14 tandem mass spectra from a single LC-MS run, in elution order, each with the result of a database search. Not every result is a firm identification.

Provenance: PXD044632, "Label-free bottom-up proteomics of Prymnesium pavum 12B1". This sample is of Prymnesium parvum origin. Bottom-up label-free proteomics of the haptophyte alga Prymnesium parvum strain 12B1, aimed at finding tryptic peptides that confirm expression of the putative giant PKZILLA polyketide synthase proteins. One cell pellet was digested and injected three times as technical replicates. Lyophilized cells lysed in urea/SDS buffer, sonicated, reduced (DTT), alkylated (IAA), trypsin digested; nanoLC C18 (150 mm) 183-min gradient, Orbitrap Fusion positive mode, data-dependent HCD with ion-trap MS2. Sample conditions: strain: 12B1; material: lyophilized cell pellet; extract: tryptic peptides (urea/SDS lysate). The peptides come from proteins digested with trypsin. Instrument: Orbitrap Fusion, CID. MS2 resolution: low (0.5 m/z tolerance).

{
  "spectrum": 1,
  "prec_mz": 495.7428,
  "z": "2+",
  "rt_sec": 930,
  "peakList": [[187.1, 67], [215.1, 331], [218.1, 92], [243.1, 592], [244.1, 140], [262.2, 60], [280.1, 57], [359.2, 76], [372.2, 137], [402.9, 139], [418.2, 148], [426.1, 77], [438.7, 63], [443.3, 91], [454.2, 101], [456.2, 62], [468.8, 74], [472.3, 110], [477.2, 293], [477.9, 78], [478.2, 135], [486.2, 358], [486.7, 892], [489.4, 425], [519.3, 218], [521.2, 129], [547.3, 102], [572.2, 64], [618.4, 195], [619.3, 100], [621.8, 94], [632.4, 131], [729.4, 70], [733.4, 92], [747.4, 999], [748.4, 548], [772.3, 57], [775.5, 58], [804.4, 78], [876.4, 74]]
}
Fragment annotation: 747.4 [y7], 486.7 [p-H2O²⁺], 243.1 [b2], 748.4 [y7 isotope], 215.1 [a2], 618.4 [y6], 418.2 [y4], 372.2 [b3], 547.3 [y5], 619.3 [y6 isotope], 218.1 [y2], 443.3 [b4], 876.4 [y8], 729.4 [y7-H2O], 572.2 [b5], 438.7 [y8²⁺], 772.3 [b7]
Top hit: IEEAEAEAK at M+1
Chance of being right: 0.99
Monoisotopic mass: 988.4713 Da
Neutral mass: 989.471 Da (M+1 peak)
Residues the ladder does not order: A6-E7, A8-K9

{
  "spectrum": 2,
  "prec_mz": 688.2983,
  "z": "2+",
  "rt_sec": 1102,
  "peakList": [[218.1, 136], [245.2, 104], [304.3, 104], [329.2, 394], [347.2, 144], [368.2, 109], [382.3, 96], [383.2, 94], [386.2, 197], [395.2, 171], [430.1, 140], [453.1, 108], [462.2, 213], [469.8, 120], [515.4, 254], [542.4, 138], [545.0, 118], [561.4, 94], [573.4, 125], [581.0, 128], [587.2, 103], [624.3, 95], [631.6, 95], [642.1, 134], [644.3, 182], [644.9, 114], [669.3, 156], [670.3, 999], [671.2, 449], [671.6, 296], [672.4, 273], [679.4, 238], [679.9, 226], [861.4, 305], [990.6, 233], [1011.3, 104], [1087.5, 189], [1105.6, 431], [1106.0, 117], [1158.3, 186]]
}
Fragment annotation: 670.3 [b7-NH3], 671.2 [b7-NH3 isotope], 1105.6 [y10], 329.2 [y3-H2O], 861.4 [y8], 515.4 [b10²⁺ or b5], 679.4 [p-H2O²⁺], 990.6 [y9], 462.2 [y4], 386.2 [b4], 1158.3 [b11], 669.3 [b7-H2O], 347.2 [y3], 218.1 [y2], 368.2 [b4-H2O], 1011.3 [b10-H2O], 561.4 [y5]
Top hit: [Formyl]-GGKDEGDQVDEAK
Chance of being right: 0.90
Monoisotopic mass: 1374.5899 Da
Mass error: -5.7 ppm
Neutral mass: 1374.582 Da
Residues the ladder does not order: G1-K3, G6-Q8, A12-K13

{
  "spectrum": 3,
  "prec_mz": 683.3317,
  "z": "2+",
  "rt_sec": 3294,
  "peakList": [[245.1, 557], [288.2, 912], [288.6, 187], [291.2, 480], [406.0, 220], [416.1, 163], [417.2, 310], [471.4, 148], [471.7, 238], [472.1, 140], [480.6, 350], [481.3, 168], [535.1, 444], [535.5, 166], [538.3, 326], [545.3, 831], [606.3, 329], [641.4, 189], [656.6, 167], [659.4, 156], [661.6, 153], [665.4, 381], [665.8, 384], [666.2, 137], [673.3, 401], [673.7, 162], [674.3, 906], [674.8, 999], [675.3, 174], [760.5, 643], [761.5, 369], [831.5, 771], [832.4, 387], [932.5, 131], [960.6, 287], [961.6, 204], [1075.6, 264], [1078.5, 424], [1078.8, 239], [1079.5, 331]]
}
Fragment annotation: 288.2 [y2], 674.3 [p-H2O²⁺], 545.3 [y4], 831.5 [y7], 760.5 [y6], 291.2 [b2], 535.1 [b4], 1078.5 [b9], 673.3 [y5], 832.4 [y7 isotope], 761.5 [y6 isotope], 480.6 [y8²⁺], 606.3 [b5], 538.3 [y9²⁺], 417.2 [y3], 960.6 [y8], 1075.6 [y9], 471.7 [y8-H2O²⁺], 961.6 [y8 isotope], 416.1 [y7²⁺]
Top hit: [Formyl]-YVDEASKQEIR
Chance of being right: 0.90
Monoisotopic mass: 1364.6572 Da
Mass error: -6.1 ppm
Neutral mass: 1364.649 Da
Residues the ladder does not order: Y1-V2, I10-R11

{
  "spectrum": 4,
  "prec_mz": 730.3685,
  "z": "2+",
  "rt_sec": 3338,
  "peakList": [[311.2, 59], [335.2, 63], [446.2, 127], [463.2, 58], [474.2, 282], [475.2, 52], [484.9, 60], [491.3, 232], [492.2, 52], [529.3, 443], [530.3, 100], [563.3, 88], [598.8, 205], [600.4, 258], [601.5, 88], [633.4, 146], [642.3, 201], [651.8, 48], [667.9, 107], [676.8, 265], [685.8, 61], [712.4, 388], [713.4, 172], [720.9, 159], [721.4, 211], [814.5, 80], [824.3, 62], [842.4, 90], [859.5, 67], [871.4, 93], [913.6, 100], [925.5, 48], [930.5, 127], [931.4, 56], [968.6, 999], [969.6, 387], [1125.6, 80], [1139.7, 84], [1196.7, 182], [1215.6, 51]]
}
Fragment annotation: 968.6 [y10], 529.3 [y5], 969.6 [y10 isotope], 474.2 [b5-NH3], 600.4 [y6], 491.3 [b5], 720.9 [p-H2O²⁺], 930.5 [b10], 913.6 [b10-NH3], 530.3 [y5 isotope], 871.4 [y9], 842.4 [b9-NH3], 601.5 [y6 isotope], 1139.7 [y12], 814.5 [y8], 859.5 [b9], 484.9 [y10²⁺], 463.2 [a5], 931.4 [b10 isotope], 492.2 [b5 isotope], 475.2 [b5-NH3 isotope], 1215.6 [b13], 651.8 [y13²⁺]
Top hit: VGYGNPGTLAPTSPK at M+1
Chance of being right: 0.55
Other possibilities: VGYGN[Deamidated]PGTLAPTSPK, 0.15
Neutral mass: 1458.722 Da (M+1 peak)

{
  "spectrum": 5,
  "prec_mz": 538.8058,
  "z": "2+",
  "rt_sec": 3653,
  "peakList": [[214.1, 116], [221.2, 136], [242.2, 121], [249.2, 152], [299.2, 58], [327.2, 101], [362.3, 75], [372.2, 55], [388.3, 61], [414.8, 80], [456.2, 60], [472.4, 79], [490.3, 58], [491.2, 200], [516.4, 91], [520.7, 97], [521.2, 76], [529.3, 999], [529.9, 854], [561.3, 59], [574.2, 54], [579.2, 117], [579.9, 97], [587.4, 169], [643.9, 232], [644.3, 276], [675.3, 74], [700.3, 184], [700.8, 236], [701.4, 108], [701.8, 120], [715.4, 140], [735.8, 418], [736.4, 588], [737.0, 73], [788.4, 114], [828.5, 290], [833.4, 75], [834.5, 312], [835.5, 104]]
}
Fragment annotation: 529.3 [p-H2O²⁺], 644.3 [y6], 788.4 [y8 or b9], 701.4 [y7], 472.4 [y4], 675.3 [b8]
Top hit: SSLSGTAAILR at M+1
Chance of being right: 0.60
Neutral mass: 1075.597 Da (M+1 peak)

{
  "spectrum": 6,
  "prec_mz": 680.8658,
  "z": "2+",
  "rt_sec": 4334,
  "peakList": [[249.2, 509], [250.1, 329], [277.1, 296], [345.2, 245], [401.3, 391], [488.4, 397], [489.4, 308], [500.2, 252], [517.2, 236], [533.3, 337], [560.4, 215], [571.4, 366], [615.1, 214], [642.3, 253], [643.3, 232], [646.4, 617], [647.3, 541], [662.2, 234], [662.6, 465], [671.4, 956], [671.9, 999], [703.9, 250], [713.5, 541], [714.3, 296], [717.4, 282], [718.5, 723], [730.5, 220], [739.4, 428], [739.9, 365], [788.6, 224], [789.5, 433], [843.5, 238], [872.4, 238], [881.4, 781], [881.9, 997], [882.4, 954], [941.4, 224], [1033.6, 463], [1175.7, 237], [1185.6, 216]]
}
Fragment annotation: 646.4 [y6], 713.5 [b8], 488.4 [y4], 401.3 [y3], 571.4 [b6], 714.3 [b8 isotope], 717.4 [y7], 642.3 [b7], 788.6 [y8]
Top hit: LAAADEAASASLLR at M+2
Chance of being right: 0.75
Neutral mass: 1359.717 Da (M+2 peak)

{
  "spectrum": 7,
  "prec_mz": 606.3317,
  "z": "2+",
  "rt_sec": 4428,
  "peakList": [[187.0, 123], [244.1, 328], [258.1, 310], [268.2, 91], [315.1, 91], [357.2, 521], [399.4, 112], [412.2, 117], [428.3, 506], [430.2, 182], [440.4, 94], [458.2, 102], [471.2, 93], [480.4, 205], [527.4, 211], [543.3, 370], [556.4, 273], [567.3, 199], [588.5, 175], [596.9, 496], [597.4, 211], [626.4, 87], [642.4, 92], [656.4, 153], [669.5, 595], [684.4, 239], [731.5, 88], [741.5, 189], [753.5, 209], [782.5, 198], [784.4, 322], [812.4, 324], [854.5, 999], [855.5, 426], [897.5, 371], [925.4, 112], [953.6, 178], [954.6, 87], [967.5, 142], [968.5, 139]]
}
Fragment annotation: 854.5 [b8], 357.2 [y3], 596.9 [p-H2O²⁺], 855.5 [b8 isotope], 244.1 [y2], 812.4 [y7], 258.1 [a3], 684.4 [y6], 527.4 [b5], 967.5 [b9], 399.4 [b4], 925.4 [y8], 642.4 [b6], 268.2 [b3-H2O]
Top hit: ATLLQDPDLPK at M+1
Chance of being right: 0.90
Monoisotopic mass: 1209.6605 Da
Neutral mass: 1210.649 Da (M+1 peak)
Residues the ladder does not order: A1-L3, P7-D8, P10-K11

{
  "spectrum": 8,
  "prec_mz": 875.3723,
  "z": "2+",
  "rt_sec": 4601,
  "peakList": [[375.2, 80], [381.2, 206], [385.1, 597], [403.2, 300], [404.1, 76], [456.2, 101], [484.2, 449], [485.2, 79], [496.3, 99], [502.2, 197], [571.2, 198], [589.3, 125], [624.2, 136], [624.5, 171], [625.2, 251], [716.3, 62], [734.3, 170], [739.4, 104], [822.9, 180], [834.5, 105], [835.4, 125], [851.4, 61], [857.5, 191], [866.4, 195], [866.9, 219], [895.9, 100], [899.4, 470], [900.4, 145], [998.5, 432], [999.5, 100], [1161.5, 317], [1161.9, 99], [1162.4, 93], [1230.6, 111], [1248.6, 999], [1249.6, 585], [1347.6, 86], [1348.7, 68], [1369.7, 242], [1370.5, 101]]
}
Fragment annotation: 1248.6 [y10], 385.1 [b4-H2O], 1249.6 [y10 isotope], 899.4 [y7], 484.2 [b5-H2O], 998.5 [y8], 1161.5 [y9], 403.2 [b4], 1369.7 [b12], 381.2 [y3], 571.2 [b6-H2O], 502.2 [b5], 866.4 [p-H2O²⁺], 624.5 [y5 or y10²⁺], 734.3 [b7-H2O], 900.4 [y7 isotope], 589.3 [b6], 1230.6 [y10-H2O], 739.4 [y6], 1370.5 [b12 isotope], 999.5 [y8 isotope], 496.3 [y4], 1347.6 [y11], 375.2 [a4], 404.1 [b4 isotope], 1348.7 [y11 isotope], 851.4 [b8]
Top hit: C[Pyro-carbamidomethyl]SATVSYVC[Carbamidomethyl]DKDSFK
Chance of being right: 0.70
Neutral mass: 1748.730 Da

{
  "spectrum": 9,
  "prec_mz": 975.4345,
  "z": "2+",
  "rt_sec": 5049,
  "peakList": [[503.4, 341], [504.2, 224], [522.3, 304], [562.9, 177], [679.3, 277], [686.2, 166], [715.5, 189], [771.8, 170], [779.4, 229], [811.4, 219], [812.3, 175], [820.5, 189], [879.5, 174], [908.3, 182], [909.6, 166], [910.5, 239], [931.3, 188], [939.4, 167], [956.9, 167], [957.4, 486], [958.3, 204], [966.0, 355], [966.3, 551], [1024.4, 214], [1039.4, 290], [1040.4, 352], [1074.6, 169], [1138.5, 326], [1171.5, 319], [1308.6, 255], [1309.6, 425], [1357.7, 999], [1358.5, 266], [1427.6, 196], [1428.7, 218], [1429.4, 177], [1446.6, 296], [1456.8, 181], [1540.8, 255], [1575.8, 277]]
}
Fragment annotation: 1357.7 [y12], 966.3 [p-H2O²⁺], 503.4 [y5], 1171.5 [y10], 1446.6 [b12], 1039.4 [b9], 679.3 [y12²⁺], 1358.5 [y12 isotope], 910.5 [y8], 1428.7 [b12-H2O], 1024.4 [y9], 1456.8 [y13]
Top hit: TEYVVGEFNC[Carbamidomethyl]SC[Carbamidomethyl]VGISK at M+1
Chance of being right: 0.70
Neutral mass: 1948.854 Da (M+1 peak)

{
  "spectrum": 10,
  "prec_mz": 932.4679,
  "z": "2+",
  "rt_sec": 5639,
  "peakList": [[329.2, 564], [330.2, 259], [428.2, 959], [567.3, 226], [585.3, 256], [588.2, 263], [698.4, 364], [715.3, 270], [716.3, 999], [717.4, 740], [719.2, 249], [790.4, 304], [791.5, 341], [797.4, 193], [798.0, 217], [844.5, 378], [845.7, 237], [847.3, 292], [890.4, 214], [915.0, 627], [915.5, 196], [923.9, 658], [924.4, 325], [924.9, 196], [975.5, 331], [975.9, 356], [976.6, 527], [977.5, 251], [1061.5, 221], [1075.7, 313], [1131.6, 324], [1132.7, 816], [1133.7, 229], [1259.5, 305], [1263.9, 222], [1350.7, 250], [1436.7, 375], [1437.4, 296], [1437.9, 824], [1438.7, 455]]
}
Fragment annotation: 716.3 [y6], 428.2 [b5], 329.2 [b4], 844.5 [y7], 1436.7 [y13], 698.4 [y6-H2O], 975.5 [y8], 1131.6 [y10], 790.4 [b9], 715.3 [b8-H2O], 585.3 [b7-NH3], 719.2 [y13²⁺], 797.4 [y15²⁺]
Top hit: [Formyl]-SGVGVSSMGVMKPELVMK
Chance of being right: 0.40
Neutral mass: 1862.921 Da

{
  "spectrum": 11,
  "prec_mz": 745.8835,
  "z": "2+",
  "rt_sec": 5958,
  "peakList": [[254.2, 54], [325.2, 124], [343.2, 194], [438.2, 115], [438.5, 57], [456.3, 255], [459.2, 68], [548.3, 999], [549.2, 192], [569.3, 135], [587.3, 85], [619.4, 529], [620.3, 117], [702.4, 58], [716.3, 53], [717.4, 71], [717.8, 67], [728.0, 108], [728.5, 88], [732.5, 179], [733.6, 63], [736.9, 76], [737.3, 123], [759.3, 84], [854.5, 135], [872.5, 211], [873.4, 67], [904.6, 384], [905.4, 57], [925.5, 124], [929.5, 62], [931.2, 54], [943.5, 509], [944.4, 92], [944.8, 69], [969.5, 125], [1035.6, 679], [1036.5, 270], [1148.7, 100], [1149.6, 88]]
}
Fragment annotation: 548.3 [y4], 1035.6 [y9], 619.4 [y5], 943.5 [b10], 904.6 [y8], 1036.5 [y9 isotope], 456.3 [b5], 872.5 [b9], 343.2 [b4], 549.2 [y4 isotope], 732.5 [y6], 854.5 [b9-H2O], 569.3 [b6-H2O], 325.2 [b4-H2O], 925.5 [b10-H2O], 620.3 [y5 isotope], 438.2 [b5-H2O], 1148.7 [y10], 944.4 [b10 isotope], 1149.6 [y10 isotope], 587.3 [b6], 759.3 [b8], 736.9 [p-H2O²⁺], 873.4 [b9 isotope], 733.6 [y6 isotope], 702.4 [b7], 905.4 [y8 isotope], 254.2 [b3-H2O]
Top hit: SIAAIMN[Deamidated]GLAPEFR
Chance of being right: 0.98
Monoisotopic mass: 1489.7599 Da
Mass error: -5.0 ppm
Neutral mass: 1489.752 Da
Residues the ladder does not order: S1-A4, P11-R14

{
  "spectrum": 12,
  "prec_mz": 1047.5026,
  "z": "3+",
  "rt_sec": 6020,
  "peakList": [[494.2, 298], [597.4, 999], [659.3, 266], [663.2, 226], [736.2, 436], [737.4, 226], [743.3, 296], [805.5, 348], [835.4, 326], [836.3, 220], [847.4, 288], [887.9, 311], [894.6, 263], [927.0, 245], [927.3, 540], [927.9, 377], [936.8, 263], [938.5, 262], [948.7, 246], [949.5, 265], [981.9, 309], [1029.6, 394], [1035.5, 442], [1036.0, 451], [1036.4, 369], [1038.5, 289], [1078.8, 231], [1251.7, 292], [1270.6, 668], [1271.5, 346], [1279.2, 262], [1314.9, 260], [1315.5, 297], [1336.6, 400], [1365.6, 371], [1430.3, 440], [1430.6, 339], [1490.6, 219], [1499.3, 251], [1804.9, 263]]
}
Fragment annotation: none
Top hit: none found
Neutral mass: 3139.486 Da

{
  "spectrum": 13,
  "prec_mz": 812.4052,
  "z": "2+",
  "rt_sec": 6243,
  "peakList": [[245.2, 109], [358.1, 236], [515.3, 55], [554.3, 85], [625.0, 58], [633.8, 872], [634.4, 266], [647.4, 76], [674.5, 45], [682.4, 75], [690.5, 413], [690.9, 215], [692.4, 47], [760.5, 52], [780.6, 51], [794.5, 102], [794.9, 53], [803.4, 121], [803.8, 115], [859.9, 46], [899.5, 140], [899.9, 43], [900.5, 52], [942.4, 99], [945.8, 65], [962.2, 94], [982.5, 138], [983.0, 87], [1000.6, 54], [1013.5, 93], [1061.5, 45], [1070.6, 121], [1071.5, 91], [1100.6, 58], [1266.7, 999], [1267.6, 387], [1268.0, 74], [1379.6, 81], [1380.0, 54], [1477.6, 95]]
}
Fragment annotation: 1266.7 [y12], 633.8 [y12²⁺], 690.5 [y13²⁺], 1267.6 [y12 isotope], 358.1 [b3], 1070.6 [y10], 803.4 [p-H2O²⁺], 245.2 [b2], 942.4 [y8], 1477.6 [b14], 1013.5 [y9], 1071.5 [y10 isotope], 554.3 [b5], 1379.6 [y13], 682.4 [b7], 625.0 [y12-H2O²⁺]
Top hit: MILPVGAESFTEAMK
Chance of being right: 0.90
Monoisotopic mass: 1622.8048 Da
Mass error: -5.5 ppm
Neutral mass: 1622.796 Da
Residues the ladder does not order: M1-I2, P4-V5, E8-M14

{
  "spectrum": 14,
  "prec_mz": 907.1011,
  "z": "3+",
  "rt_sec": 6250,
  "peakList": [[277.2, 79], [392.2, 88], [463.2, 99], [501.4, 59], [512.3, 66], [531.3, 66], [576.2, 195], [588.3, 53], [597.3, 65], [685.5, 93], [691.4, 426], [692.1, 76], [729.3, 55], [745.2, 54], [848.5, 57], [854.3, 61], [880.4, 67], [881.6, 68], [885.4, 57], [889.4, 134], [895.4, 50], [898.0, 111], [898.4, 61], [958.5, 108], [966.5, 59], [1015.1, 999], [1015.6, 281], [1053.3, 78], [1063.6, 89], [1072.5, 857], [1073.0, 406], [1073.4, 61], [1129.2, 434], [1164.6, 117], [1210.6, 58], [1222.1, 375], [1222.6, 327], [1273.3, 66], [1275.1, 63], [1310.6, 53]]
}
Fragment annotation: 1015.1 [y18²⁺], 1072.5 [y19²⁺], 1129.2 [y20²⁺], 691.4 [b6], 1222.1 [y22²⁺], 576.2 [b5], 1164.6 [y21²⁺], 958.5 [b9], 463.2 [b4], 685.5 [y5], 1063.6 [y19-H2O²⁺], 392.2 [b3], 277.2 [b2], 881.6 [y15²⁺], 1273.3 [b23²⁺], 966.5 [y17²⁺], 848.5 [y6]
Top hit: FEDALDPAVLDDTAAQAQYPYLHR
Chance of being right: 0.90
Monoisotopic mass: 2718.2926 Da
Mass error: -4.1 ppm
Neutral mass: 2718.281 Da
Residues the ladder does not order: F1-E2, A8-V9, L10-Q18, P20-H23